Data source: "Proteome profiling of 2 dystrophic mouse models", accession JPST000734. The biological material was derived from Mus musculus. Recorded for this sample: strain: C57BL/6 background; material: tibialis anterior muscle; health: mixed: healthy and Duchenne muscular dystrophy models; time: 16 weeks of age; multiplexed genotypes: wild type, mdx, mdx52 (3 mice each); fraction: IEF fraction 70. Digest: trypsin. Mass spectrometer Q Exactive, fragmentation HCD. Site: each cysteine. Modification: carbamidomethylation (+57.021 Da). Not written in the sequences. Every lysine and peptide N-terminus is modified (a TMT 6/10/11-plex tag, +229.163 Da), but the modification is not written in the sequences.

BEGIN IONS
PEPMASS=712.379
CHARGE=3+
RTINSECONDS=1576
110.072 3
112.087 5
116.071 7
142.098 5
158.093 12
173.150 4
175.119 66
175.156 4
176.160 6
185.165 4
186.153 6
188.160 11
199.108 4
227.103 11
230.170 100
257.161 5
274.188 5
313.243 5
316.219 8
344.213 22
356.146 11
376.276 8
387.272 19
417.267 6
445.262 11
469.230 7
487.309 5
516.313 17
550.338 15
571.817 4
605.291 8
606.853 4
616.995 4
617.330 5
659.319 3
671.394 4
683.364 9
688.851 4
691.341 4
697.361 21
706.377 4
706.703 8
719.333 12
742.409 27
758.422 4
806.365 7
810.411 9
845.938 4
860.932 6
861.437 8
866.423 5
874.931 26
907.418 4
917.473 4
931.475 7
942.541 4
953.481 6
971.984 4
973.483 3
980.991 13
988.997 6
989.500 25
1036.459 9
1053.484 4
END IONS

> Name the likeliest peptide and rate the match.
NTCNSTEKPEELVR
Confidence: 99%

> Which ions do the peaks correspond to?
175.119 y1+ +R, 274.188 y2+ +V, 387.272 y3+ +L, 516.313 y4+ +E, 742.409 y6+ +PE, 550.338 y7++ +K, 845.938 y12++, 344.213 b1+ +N, 445.262 b2+ +T, 605.291 b3+ +C, 719.333 b4+ +N, 806.365 b5+ +S, 907.418 b6+ +T, 1036.459 b7+ +E, 697.361 b8++ +K, 810.411 b10++ +PE, 874.931 b11++ +E, 931.475 b12++ +L, 158.093 y1-NH3+, 257.161 y2-NH3+, 688.851 b8-NH3++, 866.423 b11-NH3++, 316.219 a1+, 417.267 a2+, 691.341 a4+, 706.377 prec-H2O+++, 706.703 prec-NH3+++, 199.108 internal PE-CO, 227.103 internal PE, 356.146 internal PEE, 469.230 internal PEEL, 487.309 internal EK, 112.087 immonium R-NH3, 230.170 intact tag

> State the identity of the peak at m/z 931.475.
The peak at m/z 931.475 is assigned to b12++, which represents the first 12 residues (NTCNSTEKPEEL), charge 2+.